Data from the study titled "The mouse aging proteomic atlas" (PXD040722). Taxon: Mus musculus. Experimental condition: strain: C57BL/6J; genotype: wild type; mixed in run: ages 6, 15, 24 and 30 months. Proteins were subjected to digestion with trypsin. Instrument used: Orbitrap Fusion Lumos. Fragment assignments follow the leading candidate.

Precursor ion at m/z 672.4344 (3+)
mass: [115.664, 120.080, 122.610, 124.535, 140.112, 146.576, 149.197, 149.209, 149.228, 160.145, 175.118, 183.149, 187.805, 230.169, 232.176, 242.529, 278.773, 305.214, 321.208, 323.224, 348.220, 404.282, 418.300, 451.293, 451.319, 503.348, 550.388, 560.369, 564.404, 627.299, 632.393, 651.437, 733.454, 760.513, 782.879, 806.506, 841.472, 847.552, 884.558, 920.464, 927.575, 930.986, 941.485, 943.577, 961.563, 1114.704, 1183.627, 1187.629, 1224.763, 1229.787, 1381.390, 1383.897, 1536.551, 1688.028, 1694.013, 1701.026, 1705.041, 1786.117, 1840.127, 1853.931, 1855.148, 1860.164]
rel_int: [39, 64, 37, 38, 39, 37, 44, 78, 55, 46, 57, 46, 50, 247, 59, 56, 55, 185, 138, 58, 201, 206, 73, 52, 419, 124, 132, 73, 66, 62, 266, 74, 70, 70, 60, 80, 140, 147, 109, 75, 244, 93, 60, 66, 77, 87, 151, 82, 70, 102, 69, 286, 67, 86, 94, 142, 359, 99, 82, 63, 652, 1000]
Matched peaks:
451.319 y1
550.388 y2
651.437 y3
847.552 y5
1114.704 y8
1383.897 y10
806.506 y12^2
404.282 b1
503.348 b2
632.393 b3
451.293 b5^2
733.454 b11^2
884.558 b5-NH3
305.214 tag ion
Potential peptides: {"(tmtpro)-VVEIRPGLPVTVK(tmtpro)": "firm"}
Theoretical neutral mass: 2014.2800 Da; Bonds covered: 8 of 12; Protein match: Peroxisomal sarcosine oxidase (Pipox, Q9D826); Position in protein: 175-187; Neutral mass: 2014.281 Da